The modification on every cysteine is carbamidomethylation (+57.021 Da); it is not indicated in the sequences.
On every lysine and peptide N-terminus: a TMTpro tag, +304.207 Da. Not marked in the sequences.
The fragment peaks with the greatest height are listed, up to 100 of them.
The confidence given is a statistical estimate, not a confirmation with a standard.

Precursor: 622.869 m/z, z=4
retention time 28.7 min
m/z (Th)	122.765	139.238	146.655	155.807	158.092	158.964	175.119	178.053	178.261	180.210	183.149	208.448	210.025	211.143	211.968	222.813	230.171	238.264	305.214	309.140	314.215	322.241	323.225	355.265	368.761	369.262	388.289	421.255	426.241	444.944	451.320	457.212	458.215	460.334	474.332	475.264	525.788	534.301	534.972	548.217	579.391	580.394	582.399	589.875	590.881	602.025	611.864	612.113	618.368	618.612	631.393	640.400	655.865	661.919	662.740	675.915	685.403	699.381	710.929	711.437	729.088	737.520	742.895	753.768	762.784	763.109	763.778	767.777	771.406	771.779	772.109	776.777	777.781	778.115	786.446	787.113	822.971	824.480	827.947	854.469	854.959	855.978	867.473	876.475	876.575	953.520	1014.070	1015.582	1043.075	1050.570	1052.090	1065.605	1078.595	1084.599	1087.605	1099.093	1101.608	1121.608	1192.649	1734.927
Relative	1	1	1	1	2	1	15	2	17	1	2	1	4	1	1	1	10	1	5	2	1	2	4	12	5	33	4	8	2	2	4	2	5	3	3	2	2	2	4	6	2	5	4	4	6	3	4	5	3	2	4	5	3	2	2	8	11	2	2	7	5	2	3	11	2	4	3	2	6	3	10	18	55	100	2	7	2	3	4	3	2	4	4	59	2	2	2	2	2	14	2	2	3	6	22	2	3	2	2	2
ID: KPLGSSTAAPQ[+0.9840]RPIATQR - 99%
PTMs: deamidation on Q11 | Formula: C96[13C]14H188N28[15N]4O32 | Intensity explained: 37% | Bonds covered: 13 of 17 | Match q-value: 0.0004 | From protein: Microtubule-associated protein RP/EB family member 1 (Mapre1, Q61166) | Organism: Mus musculus | Measured neutral mass: 2487.447 Da | Residues whose order the peaks leave open: P10-Q11, P13-I14, A15-Q17
Annotation:
m/z 158.092: y1-17
m/z 175.119: y1
m/z 305.214: whole tag
m/z 369.262: b1(2+)
m/z 421.255: y7(2+)
m/z 474.332: b3(2+)
m/z 475.264: y4
m/z 525.788: y9-17(2+)
m/z 534.301: y9(2+)
m/z 589.875: b6(2+)
m/z 602.025: b12(3+)
m/z 618.368: parent-18(4+)
m/z 618.612: parent-17(4+)
m/z 631.393: b7-18(2+)
m/z 640.400: b7(2+)
m/z 655.865: y12(2+)
m/z 675.915: b8(2+)
m/z 685.403: y6
m/z 699.381: y13(2+)
m/z 711.437: b9(2+)
m/z 737.520: b1
m/z 742.895: y14(2+)
m/z 771.406: y15(2+)
m/z 772.109: b17(3+)
m/z 824.480: b11(2+)
m/z 827.947: y16(2+)
m/z 867.473: y17-18(2+)
m/z 876.475: y17(2+)
m/z 953.520: y8-17
m/z 1050.570: y9-17
m/z 1121.608: y10-17
m/z 1192.649: y11-17
m/z 1734.927: y17-17

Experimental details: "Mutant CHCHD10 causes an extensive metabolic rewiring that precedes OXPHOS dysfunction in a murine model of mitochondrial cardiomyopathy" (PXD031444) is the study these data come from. Origin (species): Mus musculus. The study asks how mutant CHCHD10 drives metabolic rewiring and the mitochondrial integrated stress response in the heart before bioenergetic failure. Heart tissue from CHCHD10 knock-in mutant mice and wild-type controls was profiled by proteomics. Sample details: material: heart. Peptides were produced with trypsin as the protease. For these measurements the instrument was Orbitrap Fusion Lumos and fragmentation was done by HCD.